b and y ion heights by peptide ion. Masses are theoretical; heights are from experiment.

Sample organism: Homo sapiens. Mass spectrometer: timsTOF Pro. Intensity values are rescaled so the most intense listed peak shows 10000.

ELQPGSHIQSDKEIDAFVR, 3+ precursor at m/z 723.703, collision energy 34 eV
243.134 1818 "b2"
274.187 2000 "y2"
371.193 3528 "b3"
492.293 4109 "y4"
590.304 3708 "y10++"
596.783 3564 "b11++"
607.320 4255 "y5"
654.333 4292 "y11++"
720.404 2874 "y6"
725.352 4182 "b13++"
781.894 6436 "b14++"
822.921 4072 "y14++"
849.446 1746 "y7"
851.431 4946 "y15++"
862.442 3528 "b8"
899.958 10000 "y16++"
963.987 3528 "y17++"
977.541 2255 "y8"
1092.568 873 "y9"
1307.659 2654 "y11"

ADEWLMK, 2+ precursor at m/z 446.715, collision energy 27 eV
278.153 3115 "y2"
316.114 2649 "b3"
391.237 4360 "y3"
502.193 2461 "b4"
577.317 2927 "y4"
706.359 7383 "y5"
821.386 10000 "y6"

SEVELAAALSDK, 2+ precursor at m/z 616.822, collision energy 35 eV
262.140 7256 "y2"
316.150 484 "b3"
349.172 5000 "y3"
445.193 4517 "b4"
462.256 8228 "y4"
533.293 7310 "y5"
558.277 3494 "b5"
604.330 6987 "y6"
675.367 7744 "y7"
788.451 10000 "y8"
917.494 2097 "y9"
1016.562 5107 "y10"

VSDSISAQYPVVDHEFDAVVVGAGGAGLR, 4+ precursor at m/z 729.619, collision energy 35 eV
389.167 6260 "b4"
416.262 7417 "y4"
473.283 7891 "y5"
502.251 4695 "b5"
530.305 7349 "y6"
589.283 5986 "b6"
601.342 1700 "y7"
658.363 5103 "y8"
788.378 3877 "b8"
856.500 4421 "y10"
945.431 7144 "b17++"
980.950 10000 "b18++"

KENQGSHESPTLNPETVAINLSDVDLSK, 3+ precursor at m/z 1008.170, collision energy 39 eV
561.324 8857 "y5"
711.834 8159 "b13++"
763.383 2896 "y7"
781.359 6489 "b7"
876.467 6841 "y8"
990.510 6055 "y9"
1074.022 10000 "b20++"
1103.594 3157 "y10"
1174.631 1930 "y11"
1190.106 6230 "y22++"

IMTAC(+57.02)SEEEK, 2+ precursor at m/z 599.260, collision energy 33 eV
534.241 4629 "y4"
621.273 10000 "y5"
781.303 6206 "y6"
852.340 6206 "y7"
953.388 7778 "y8"
1084.429 5000 "y9"

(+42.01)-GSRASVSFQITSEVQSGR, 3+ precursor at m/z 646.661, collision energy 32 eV
626.320 3015 "y11++"
669.836 8823 "y12++"
675.342 8311 "y6"
687.342 7061 "b7"
696.841 10000 "b13++"
719.370 7866 "y13++"
834.410 7793 "b8"
863.422 7939 "y8"
976.506 4780 "y9"

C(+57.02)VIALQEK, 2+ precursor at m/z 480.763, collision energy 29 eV
260.106 1315 "b2"
276.155 1211 "y2"
373.190 2551 "b3"
404.214 3777 "y3"
444.228 2213 "b4"
517.298 4324 "y4"
557.312 521 "b5"
588.335 10000 "y5"
685.370 847 "b6"
701.419 9712 "y6"
800.488 2527 "y7"

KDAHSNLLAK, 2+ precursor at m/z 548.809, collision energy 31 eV
218.150 6294 "y2"
244.129 1876 "b2"
315.166 2114 "b3"
331.234 2756 "y3"
444.318 2732 "y4"
452.225 1639 "b4"
539.257 4014 "b5"
558.361 1876 "y5"
645.393 10000 "y6"
653.300 2185 "b6"
766.384 5273 "b7"
782.452 8052 "y7"
853.489 1710 "y8"
879.468 3516 "b8"
950.505 3992 "b9"
968.516 2399 "y9"

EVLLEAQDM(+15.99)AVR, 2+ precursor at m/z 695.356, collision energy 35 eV
342.202 4207 "b3"
345.224 6709 "y3"
584.329 3354 "b5"
607.287 4451 "y5"
735.345 2683 "y6"
806.383 3416 "y7"
898.452 2561 "b8"
935.425 10000 "y8"
1048.509 5244 "y9"
1161.593 5669 "y10"